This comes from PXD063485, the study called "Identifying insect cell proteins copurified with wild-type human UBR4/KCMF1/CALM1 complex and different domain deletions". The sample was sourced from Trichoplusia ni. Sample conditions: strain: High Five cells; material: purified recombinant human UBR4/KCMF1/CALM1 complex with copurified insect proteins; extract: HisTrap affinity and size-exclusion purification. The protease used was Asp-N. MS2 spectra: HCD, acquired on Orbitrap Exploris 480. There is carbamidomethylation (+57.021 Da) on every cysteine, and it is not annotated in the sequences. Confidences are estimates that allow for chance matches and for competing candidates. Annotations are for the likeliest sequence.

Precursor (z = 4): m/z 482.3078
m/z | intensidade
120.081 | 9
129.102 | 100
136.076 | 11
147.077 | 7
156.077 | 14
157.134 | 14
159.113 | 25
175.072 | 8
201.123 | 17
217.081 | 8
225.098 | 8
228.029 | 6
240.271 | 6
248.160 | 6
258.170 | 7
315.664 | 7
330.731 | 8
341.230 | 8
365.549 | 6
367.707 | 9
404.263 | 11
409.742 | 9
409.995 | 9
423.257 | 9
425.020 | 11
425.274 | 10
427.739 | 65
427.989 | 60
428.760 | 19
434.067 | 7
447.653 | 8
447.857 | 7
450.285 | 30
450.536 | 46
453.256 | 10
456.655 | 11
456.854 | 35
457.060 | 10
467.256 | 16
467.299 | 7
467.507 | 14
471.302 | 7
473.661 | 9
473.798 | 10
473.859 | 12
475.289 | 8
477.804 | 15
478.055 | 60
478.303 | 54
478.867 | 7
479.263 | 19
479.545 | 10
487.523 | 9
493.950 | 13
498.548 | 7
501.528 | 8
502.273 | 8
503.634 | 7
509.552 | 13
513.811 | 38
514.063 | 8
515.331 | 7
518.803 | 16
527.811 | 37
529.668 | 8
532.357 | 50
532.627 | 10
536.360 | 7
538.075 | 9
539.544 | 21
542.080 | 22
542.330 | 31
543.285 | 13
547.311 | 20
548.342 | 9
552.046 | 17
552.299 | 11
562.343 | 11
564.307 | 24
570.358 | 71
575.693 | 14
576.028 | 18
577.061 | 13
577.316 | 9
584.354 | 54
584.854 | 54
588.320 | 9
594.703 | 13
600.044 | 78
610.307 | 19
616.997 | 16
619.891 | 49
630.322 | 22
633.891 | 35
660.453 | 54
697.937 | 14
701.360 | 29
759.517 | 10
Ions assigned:
  129.102 y1-18
  478.055 parent-17^4
  478.303 parent-17^4 13C
  584.854 b10^2 13C
  660.453 y5
  584.354 b10^2
  532.357 y4
  527.811 b9^2
  633.891 b11^2
  428.760 b7^2
  518.803 b9-18^2
  477.804 parent-18^4
  157.134 a2
  697.937 b12^2
  136.076 Imm-Y
  404.263 y3
  759.517 y6
  341.230 b3
  330.731 y5^2
  515.331 y4-17
  258.170 y4-17^2
  248.160 y2
Proposed peptide: AIRPVYRPTIVKKRTK 99%
Precursor error: -1.5 ppm; Explained intensity: 34%; Organism: Trichoplusia ni; Neutral mass: 1925.202 Da